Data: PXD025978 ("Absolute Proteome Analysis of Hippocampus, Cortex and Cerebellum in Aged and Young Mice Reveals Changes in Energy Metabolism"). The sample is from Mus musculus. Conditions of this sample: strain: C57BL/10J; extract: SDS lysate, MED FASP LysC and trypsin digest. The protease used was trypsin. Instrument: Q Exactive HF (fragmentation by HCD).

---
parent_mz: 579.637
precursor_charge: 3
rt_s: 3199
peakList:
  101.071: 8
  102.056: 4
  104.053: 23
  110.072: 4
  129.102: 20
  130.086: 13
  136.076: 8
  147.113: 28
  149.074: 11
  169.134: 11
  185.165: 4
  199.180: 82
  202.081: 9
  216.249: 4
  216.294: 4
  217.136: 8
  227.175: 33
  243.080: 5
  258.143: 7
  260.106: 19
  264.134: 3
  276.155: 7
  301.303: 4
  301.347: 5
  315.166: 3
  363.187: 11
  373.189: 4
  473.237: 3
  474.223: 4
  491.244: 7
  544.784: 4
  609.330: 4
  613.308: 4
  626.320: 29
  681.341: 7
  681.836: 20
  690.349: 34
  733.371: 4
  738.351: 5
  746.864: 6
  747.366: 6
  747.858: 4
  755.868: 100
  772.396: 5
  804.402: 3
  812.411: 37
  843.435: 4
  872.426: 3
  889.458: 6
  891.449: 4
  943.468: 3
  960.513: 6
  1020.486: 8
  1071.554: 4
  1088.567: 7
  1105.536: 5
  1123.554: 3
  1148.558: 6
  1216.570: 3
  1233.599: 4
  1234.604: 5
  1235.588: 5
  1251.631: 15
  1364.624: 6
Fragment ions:
ion	m/z
y1	147.113
y2	276.155
y3	363.187
y4	491.244
y6	733.371
y8	960.513
y9	1088.567
y9++	544.784
y10	1251.631
y10++	626.320
y11++	690.349
y12++	755.868
y13++	812.411
b2	227.175
y1-H2O	129.102
y1-NH3	130.086
y2-H2O	258.143
y4-H2O	473.237
y4-NH3	474.223
y10-NH3	1234.604
y11-H2O++	681.341
y11-NH3++	681.836
y12-H2O++	746.864
a2	199.180
int(MQ)	260.106
int(LMQ)	373.189
immonium Q	101.071
immonium E	102.056
immonium M	104.053
immonium Y	136.076
y12-H2O++ iso1	747.366
Peptide: ILMQYQARLEQSEK
Conf.: 99%
Alternatives: none close
Modifications: none; Chemical formula: C75H125N21O24S; Calculated monoisotopic mass: 1735.8927 Da; Share of listed intensity explained: 77%; Bonds covered: 11 of 13; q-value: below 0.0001; Protein match: Ras/Rap GTPase-activating protein SynGAP (Syngap1, F6SEU4); Measured neutral mass: 1735.889 Da; Residues the ladder does not order: A7-R8, L9-E10